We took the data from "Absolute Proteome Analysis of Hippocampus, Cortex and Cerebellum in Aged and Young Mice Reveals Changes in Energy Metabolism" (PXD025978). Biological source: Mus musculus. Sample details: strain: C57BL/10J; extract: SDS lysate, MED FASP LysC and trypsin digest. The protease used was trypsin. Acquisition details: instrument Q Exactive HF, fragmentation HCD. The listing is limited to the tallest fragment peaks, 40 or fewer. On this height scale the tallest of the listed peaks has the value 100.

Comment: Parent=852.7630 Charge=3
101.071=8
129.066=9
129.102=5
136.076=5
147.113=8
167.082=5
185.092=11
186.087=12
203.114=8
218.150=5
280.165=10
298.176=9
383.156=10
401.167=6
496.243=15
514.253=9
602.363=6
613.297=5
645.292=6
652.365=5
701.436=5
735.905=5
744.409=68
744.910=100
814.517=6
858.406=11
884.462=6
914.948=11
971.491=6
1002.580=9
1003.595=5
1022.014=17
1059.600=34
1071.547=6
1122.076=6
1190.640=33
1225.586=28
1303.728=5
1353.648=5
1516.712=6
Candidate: GAGQTVTIIAQYQPEDYARFEAK [very high, 99%]
Mods: none | Theoretical neutral mass: 2555.2656 Da | Matched intensity: 30% | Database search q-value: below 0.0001 | Protein match: Disks large homolog 2 (Dlg2, Q91XM9) | Species: Mus musculus | Residues whose order the peaks leave open: G1-A2, A10-Q11, P14-D16, Y17-E21
Fragment matches:
mz,ion
1225.586,y10
1022.014,y17(2+)
186.087,b3
914.948,y15(2+)
858.406,y14(2+)
129.066,b2
101.071,a2
147.113,y1
1122.076,y19(2+)
1071.547,y18(2+)
971.491,y16(2+)
884.462,y7
1516.712,y12
613.297,y10(2+)
136.076,imm Y
1353.648,y11
218.150,y2
129.102,y1-18
Likely co-fragmented peptide: TDPSIMGGMIVRIGEK (2+, m/z 852.45): b4 401.167, b5 514.253, y5 602.363, b6 645.292, y6 701.436, y7 814.517, y9 1002.580, y10 1059.600, y11 1190.640, y12 1303.728